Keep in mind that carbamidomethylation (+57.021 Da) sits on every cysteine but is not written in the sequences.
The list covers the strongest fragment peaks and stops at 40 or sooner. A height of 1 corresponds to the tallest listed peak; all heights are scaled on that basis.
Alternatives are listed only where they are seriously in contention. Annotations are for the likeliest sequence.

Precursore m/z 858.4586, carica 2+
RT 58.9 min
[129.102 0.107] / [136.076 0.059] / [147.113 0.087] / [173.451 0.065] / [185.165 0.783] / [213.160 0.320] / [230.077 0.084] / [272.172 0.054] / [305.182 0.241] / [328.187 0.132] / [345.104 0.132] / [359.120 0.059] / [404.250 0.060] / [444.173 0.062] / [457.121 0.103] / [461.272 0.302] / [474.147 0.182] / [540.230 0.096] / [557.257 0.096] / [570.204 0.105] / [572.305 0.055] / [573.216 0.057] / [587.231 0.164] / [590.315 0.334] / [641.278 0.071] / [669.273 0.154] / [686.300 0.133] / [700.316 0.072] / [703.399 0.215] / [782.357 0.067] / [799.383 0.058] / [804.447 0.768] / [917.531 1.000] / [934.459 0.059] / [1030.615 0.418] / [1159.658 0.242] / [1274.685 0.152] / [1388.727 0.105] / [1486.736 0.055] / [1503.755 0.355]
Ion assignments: 129.10 [y1-H2O]; 147.11 [y1]; 185.17 [a2]; 213.16 [b2]; 230.08 [internal DN]; 305.18 [y3]; 328.19 [b3]; 345.10 [internal DND]; 359.12 [internal NDE]; 404.25 [y4]; 444.17 [internal VDND]; 461.27 [y5]; 474.15 [internal DNDE]; 540.23 [b5-NH3]; 557.26 [b5]; 572.31 [y6-H2O]; 590.32 [y6]; 669.27 [b6-NH3]; 686.30 [b6]; 703.40 [y7]; 782.36 [b7-NH3]; 799.38 [b7]; 804.45 [y8]; 917.53 [y9]; 1030.62 [y10]; 1159.66 [y11]; 1274.69 [y12]; 1388.73 [y13]; 1486.74 [y14-NH3]; 1503.76 [y14]
ID: IVDNDEIITIEGVGTK - 0.99
Modified residues: none
Theoretical neutral mass: 1714.8989 Da
Precursor mass error: +2.2 ppm
Matched intensity: 89%
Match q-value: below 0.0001
From protein: Aldehyde oxidoreductase (SMUL_2101, A0AA86AMD8)
Organism: Sulfurospirillum multivorans
Observed mass: 1714.903 Da

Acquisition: Species listed for the study: Sulfurospirillum multivorans and Sulfurospirillum cavolei NBRC 109482. Sample details: material: cells; extract: crude extract, short SDS gel cleanup. The digestion used trypsin. Spectra were recorded on Orbitrap Fusion using HCD fragmentation.